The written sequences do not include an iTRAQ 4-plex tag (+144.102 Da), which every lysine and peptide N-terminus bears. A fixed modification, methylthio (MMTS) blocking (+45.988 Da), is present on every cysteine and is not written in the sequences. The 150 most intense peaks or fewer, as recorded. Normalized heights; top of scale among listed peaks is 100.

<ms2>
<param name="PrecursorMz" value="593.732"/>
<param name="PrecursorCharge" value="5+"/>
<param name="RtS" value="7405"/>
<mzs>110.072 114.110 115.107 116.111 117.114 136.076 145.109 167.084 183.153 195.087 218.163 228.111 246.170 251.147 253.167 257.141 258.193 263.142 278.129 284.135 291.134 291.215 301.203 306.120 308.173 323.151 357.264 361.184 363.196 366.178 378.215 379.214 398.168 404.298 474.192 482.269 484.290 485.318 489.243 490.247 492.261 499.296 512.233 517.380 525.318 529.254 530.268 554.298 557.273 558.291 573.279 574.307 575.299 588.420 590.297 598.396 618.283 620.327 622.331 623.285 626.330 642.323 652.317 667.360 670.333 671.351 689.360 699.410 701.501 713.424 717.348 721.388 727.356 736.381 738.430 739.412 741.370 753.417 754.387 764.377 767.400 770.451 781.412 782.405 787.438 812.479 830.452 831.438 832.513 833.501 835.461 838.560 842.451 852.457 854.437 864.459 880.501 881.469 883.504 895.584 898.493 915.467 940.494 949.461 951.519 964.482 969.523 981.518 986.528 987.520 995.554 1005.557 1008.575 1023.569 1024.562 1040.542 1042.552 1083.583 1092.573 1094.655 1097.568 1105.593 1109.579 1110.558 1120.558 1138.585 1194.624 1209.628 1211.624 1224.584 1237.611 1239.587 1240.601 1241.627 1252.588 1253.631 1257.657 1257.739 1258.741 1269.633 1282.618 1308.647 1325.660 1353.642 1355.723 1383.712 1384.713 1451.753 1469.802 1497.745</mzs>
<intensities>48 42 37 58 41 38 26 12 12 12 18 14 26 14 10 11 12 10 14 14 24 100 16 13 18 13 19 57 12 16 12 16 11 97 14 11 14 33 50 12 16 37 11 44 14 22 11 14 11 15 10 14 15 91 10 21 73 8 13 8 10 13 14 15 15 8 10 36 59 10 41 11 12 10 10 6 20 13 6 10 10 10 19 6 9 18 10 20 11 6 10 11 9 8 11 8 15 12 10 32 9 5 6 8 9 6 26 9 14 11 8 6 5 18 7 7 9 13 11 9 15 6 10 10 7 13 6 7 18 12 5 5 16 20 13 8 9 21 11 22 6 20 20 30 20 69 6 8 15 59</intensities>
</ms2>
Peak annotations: y1 +K = 291.22, y2 +L = 404.30, y3 +I = 517.38, y4 +A = 588.42, y5 +L = 701.50, y6 +H = 838.56, y7 +G = 895.58, y9 +AQ = 1094.66, y10 +Y = 1257.74, b2 +TD = 361.18, b3 +Q = 489.24, b4 +E = 618.28, b5 +V = 717.35, b6 +I = 830.45, b7 +R = 986.53, b8 +P = 1083.58, b10 +WN = 1383.71, b11 +N = 1497.75, b13²⁺ +PI = 854.44, y16-NH3²⁺ = 981.52, b7-NH3 = 969.52, b9-H2O²⁺ = 626.33, a1 = 218.16, a5 = 689.36, a10 = 1355.72, int GH = 195.09, int HL = 251.15, int GHL = 308.17, H immonium = 110.07, Y immonium = 136.08, intact tag = 145.11, reporter ion = 114.11, reporter ion = 115.11, reporter ion = 116.11, reporter ion = 117.11, b3+i = 490.25, y10+i = 1258.74, b10+i = 1384.71
First choice: TDQEVIRPWNNPIYAQGHLAILK
Confidence: near certain
Runners-up: none found
Chemical formula: C130[13C]6H214N36[15N]2O36
Monoisotopic mass: 2963.6225 Da
Explained intensity: 48%
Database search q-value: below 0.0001
Protein match: Dihydroxy-acid dehydratase (ilvD-1, B7JB12)

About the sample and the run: The sample was sourced from Acidithiobacillus ferrooxidans ATCC 53993. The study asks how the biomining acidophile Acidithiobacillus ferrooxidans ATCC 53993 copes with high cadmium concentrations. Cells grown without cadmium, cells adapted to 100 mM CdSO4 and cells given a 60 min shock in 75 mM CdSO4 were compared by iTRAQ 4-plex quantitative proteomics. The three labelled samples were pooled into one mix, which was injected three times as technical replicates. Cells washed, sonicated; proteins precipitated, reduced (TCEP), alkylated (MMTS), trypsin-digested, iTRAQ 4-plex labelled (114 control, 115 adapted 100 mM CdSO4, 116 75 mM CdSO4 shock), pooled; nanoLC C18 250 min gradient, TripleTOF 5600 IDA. The sample: strain: ATCC 53993; material: cells; itraq mix: control (114), adapted to 100 mM CdSO4 (115), 60 min shock in 75 mM CdSO4 (116). Peptides were produced with trypsin as the protease. Measurements were performed with TripleTOF 5600 as the instrument.